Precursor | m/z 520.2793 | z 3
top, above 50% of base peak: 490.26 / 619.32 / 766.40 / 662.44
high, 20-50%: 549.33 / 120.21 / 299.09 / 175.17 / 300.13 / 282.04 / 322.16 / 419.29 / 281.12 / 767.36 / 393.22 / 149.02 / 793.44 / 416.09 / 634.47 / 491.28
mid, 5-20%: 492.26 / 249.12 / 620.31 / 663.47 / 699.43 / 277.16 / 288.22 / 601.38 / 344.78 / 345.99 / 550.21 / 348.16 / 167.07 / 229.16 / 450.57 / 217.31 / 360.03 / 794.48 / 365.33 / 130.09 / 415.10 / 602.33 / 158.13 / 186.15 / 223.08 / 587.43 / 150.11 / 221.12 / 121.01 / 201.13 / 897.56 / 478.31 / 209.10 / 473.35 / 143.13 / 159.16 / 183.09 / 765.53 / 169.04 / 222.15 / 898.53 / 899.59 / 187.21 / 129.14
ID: ALHAVGLMFEAMIR
How sure: 0.99
Also possible: none in contention
Modified residues: none
Error: +0.1 ppm
Backbone bonds with an ion: 10 of 13
Species: Mycolicibacterium smegmatis
Neutral mass: 1557.816 Da
Residues whose order the peaks leave open: A1-H3, V5-G6
Peak identities: y1 at 175.17 | y2 at 288.22 | y3 at 419.29 | y4 at 490.26 | y5 at 619.32 | y6 at 766.40 | y7 at 897.56 | b3 at 322.16 | b4 at 393.22 | b6 at 549.33 | b7 at 662.44 | b8 at 793.44 | y1-17 at 158.13 | y4-17 at 473.35 | b2-18 at 167.07 | imm(F) at 120.21 | y4 isotope at 491.28 | b6 isotope at 550.21 | y5 isotope at 620.31 | b7 isotope at 663.47 | y6 isotope at 767.36 | b8 isotope at 794.48

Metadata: Sampled organism(s): Mycolicibacterium smegmatis. Experimental condition: material: whole cells; medium: Middlebrook 7H9; time: mid-exponential phase (OD600 0.8); genotype: wild type. The digest was prepared with trypsin. The peptides were measured on Orbitrap Fusion. Fragment masses are of low resolution, good to about 0.5 m/z.